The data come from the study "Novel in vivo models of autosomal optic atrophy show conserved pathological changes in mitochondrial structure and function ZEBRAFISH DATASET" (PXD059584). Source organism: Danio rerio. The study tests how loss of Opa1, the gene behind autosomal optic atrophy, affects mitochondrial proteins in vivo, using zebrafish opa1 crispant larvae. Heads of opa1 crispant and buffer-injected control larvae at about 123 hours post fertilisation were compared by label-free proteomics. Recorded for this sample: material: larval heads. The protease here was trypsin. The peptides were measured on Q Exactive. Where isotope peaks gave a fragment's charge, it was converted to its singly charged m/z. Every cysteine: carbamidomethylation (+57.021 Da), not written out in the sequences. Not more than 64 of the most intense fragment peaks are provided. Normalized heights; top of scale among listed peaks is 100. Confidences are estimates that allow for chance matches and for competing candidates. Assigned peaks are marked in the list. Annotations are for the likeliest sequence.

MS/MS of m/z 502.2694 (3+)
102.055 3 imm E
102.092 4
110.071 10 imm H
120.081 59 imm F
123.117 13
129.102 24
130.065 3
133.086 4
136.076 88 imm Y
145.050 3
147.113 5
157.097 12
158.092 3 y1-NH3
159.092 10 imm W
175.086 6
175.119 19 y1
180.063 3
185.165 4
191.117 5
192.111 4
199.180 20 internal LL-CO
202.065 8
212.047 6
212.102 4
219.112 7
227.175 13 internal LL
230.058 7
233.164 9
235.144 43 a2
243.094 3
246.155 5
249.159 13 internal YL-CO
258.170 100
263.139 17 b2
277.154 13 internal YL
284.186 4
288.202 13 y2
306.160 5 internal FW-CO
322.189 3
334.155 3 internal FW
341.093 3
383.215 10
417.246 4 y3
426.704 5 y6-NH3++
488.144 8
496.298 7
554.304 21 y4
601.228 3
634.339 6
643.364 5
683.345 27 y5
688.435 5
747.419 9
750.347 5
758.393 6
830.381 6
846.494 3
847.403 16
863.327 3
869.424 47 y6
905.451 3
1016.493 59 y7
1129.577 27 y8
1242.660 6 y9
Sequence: VYLLFWEHEIR (firm, 99%)
PTMs: none; Formula: C74H105N17O17; Calculated mass: 1503.7874 Da; Intensity explained: 61%; Species: Danio rerio; Precursor neutral mass: 1503.786 Da; Order not shown by the fragments: V1-Y2